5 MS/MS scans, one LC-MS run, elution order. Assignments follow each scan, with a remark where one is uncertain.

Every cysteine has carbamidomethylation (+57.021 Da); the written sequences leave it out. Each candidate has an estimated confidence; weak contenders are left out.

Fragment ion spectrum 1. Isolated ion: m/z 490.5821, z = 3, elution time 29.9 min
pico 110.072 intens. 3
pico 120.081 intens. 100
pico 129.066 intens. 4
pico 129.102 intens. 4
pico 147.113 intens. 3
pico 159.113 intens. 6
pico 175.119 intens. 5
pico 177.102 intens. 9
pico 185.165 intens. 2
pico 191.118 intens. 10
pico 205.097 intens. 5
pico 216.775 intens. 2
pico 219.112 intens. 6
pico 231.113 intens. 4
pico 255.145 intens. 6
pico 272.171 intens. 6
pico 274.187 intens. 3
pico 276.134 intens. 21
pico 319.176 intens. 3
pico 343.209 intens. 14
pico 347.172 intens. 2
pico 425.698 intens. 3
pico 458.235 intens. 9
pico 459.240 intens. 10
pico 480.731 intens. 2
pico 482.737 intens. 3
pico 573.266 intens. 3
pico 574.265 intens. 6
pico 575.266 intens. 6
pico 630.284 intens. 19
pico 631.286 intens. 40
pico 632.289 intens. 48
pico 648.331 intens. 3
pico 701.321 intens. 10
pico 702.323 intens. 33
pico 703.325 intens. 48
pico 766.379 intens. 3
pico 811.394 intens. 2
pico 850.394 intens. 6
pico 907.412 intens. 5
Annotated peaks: y1 +R 175.12, a2 159.11, imm(H) 110.07
Candidate: SVQTGVGELHGETR
Probability correct: 60%
Also possible: none

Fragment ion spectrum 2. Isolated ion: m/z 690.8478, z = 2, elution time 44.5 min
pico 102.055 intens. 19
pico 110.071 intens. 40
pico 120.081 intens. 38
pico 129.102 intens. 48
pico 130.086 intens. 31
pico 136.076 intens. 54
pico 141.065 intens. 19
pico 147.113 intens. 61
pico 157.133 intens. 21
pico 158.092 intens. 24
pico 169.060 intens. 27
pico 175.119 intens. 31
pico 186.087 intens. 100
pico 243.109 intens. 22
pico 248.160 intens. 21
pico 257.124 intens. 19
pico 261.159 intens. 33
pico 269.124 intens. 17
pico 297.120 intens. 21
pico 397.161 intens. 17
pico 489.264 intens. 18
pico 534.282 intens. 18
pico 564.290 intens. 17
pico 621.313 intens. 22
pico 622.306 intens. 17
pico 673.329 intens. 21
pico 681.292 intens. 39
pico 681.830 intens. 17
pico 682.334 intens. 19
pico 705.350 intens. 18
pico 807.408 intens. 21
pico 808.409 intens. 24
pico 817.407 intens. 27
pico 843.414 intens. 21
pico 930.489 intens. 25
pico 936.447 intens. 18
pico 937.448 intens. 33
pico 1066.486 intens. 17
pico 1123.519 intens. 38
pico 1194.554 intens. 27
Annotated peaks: y1 +K 147.11, y2 +T 248.16, y7 817.41, y8 +L 930.49, y9^2+ +H 534.28, b3 +GAN 243.11, b6 +AHL 564.29, y1-H2O 129.10, y1-NH3 130.09, b4-NH3 297.12, p-H2O^2+ 681.83, p-NH3^2+ 682.33, ANA internal 257.12, imm(H) 110.07, imm(F) 120.08
Candidate: GANAHLSTFSFTK
Probability correct: 99%
Also possible: none

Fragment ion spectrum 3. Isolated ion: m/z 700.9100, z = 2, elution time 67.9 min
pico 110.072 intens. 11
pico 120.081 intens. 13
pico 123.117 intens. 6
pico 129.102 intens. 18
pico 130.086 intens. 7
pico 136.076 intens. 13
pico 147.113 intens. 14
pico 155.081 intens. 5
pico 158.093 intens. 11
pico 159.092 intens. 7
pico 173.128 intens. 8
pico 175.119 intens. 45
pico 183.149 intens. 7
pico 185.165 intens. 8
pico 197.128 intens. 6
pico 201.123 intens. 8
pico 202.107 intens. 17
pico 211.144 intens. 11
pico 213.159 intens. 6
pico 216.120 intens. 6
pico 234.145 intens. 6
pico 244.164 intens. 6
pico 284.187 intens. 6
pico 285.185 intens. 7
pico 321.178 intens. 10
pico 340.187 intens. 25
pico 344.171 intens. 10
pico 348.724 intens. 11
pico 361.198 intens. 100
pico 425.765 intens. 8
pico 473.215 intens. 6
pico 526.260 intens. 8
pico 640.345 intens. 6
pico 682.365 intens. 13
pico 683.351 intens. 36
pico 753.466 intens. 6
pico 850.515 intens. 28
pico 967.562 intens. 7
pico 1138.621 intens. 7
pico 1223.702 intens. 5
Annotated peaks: y1 +K 147.11, y2 +S 234.15, y3 +S 321.18, b9 967.56, y1-H2O 129.10, y1-NH3 130.09
Candidate: ALRAELEALLSSK
Probability correct: 90%
Also possible: none

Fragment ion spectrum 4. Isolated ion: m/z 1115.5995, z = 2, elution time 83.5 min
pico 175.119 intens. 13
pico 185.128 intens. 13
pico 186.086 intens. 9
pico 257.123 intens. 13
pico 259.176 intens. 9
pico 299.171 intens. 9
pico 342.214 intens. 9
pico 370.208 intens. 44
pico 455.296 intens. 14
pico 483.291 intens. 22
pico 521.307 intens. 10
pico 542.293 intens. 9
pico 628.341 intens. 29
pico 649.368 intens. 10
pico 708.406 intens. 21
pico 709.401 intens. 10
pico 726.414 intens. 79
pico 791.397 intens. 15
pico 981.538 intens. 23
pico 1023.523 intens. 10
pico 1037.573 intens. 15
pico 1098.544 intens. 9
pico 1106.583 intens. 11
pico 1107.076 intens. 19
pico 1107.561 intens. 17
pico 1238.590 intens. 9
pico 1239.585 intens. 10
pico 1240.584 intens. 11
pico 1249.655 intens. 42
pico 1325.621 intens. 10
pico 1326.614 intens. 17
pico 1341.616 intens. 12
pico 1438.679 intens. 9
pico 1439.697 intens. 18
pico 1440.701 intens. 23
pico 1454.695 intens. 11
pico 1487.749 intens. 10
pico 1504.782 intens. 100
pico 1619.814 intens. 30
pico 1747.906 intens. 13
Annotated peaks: y4 521.31, y5 +Q 649.37, y8 +QFL 1037.57, y10 +PD 1249.66, y13 +PGT 1504.78, y14 +D 1619.81, y15 +K 1747.91, y18^2+ +GQL 1023.52, b2 +IA 185.13, b4 +GQ 370.21, b5 +L 483.29, b7 +KD 726.41, b10 +PGT 981.54, y13-NH3 1487.75, b7-H2O 708.41, a4 342.21, a5 455.30, p-H2O^2+ 1106.58, p-NH3^2+ 1107.08, GQ internal 186.09, AGQ internal 257.12, GQL internal 299.17
Candidate: IAGQLKDPGTPDQFLQNFLK
Probability correct: 90%
Also possible: none

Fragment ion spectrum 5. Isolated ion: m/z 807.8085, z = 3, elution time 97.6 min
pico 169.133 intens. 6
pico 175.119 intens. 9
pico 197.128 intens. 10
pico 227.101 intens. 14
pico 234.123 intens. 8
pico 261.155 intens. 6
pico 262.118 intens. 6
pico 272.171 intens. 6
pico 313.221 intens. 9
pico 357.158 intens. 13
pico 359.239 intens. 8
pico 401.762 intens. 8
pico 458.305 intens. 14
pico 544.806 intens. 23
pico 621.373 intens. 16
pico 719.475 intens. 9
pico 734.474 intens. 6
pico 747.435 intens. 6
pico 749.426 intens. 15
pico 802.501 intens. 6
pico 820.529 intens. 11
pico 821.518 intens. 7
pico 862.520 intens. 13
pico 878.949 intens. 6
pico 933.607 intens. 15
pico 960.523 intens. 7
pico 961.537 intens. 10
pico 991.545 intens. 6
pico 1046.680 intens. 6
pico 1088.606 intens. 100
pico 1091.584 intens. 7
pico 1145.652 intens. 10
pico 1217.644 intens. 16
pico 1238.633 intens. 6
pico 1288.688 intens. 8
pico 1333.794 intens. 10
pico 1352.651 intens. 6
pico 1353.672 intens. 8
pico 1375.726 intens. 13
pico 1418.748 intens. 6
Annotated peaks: y1 +R 175.12, y3 +AL 359.24, y4 +V 458.31, y5 +Y 621.37, y6 +Q 749.43, y7 +L 862.52, y8 +E 991.55, y9 +P 1088.61, y9^2+ 544.81, y10 +E 1217.64, y11 +A 1288.69, y12 +S 1375.73, b3 +KLA 313.22, b7 719.48, b8 +T 820.53, b9 +L 933.61, b10 +L 1046.68, b13 +SAE 1333.79, b4-NH3^2+ 197.13, b8-H2O 802.50, b8-H2O^2+ 401.76, EP internal 227.10
Candidate: KLAPPLVTLLSAEPELQYVALR
Probability correct: 99%
Also possible: none

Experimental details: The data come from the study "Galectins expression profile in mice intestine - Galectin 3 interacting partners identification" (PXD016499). The origin of the sample is Mus musculus. Conditions of this sample: strain: C57BL/6; material: jejunum enterocytes. The proteins were cleaved with trypsin. The technique used to fragment the peptides was HCD.